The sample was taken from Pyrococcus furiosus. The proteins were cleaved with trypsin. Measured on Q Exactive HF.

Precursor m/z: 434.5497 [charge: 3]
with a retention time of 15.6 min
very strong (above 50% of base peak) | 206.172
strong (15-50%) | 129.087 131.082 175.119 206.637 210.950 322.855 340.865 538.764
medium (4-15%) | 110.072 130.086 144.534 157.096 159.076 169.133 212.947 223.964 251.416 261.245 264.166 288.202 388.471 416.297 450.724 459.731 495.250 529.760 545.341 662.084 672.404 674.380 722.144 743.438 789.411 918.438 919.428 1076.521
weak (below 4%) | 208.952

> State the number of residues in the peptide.
A total of 12 residues.

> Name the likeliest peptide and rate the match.
GAPSAEDEEKIR [high, 99%]

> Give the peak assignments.
y1: 175.12
y4-H2O++: 264.17
y2: 288.20
y3: 416.30
y7-H2O++: 450.72
y7++: 459.73
y8++: 495.25
y9-H2O++: 529.76
y9++: 538.76
y4: 545.34
y5: 674.38
y6: 789.41
y9: 1076.52

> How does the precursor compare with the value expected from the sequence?
The computed m/z is 434.5492; the error is therefore +1.0 ppm.

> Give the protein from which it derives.
Flavoprotein (PF0751, Q8U2S9), residues 387 to 398.

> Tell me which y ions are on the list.
y1, y2, y3, y4, y5, y6, y7, y8 and y9.

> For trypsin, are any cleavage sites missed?
Missed after K10; count 1.